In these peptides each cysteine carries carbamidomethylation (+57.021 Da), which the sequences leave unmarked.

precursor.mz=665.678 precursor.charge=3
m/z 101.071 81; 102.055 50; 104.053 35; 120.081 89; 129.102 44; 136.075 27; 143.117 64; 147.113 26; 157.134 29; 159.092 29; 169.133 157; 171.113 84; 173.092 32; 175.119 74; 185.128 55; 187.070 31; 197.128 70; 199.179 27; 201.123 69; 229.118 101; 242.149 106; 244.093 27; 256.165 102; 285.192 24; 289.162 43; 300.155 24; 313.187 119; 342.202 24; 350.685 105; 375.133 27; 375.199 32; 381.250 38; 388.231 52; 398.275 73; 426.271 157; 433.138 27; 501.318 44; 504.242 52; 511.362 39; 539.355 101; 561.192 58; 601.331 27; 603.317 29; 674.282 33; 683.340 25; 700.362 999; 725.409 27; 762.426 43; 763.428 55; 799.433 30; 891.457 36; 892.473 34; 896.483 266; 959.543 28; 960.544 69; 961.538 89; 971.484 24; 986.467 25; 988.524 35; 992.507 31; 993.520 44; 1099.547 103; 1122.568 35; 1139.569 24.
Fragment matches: 175.119 y1 +R, 375.199 y3 +AE, 504.242 y4 +E, 700.362 y6 +PV, 350.685 y6++, 799.433 y7 +V, 896.483 y8 +P, 1139.569 y10 +DQ, 171.113 b2 +GL, 242.149 b3 +A, 313.187 b4 +A, 426.271 b5 +L, 539.355 b6 +I, 971.484 b10, 1099.547 b11 +Q, 683.340 y6-NH3, 143.117 a2, 285.192 a4, 398.275 a5, 511.362 a6, 157.134 internal-LA-CO, 169.133 internal-PV-CO, 185.128 internal-LA, 187.070 internal-GE, 197.128 internal-PV, 244.093 internal-DQ, 256.165 internal-LAA, 300.155 internal-IGE, 375.133 internal-MDQ, 433.138 internal-GEMD, 101.071 Imm-Q, 102.055 Imm-E, 104.053 Imm-M
Likeliest peptide: GLAALIGEMDQPVPVEAER (prob. 99%)
Elemental formula: C86H143N23O29S | Theoretical neutral mass: 1994.0143 Da | Bond coverage: 13 of 18 | Order not fixed by the main ion series: G1-L2, G7-M9, P14-V15, A17-E18
Probably mixed in: VELAETVQETENFLVNR (3+), giving 229.118 b2, 289.162 y2, 342.202 b3, 388.231 y3, 501.318 y4, 762.426 y6

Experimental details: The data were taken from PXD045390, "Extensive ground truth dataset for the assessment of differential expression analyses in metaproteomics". Cleaved with trypsin. These are HCD spectra acquired on Orbitrap Exploris 480.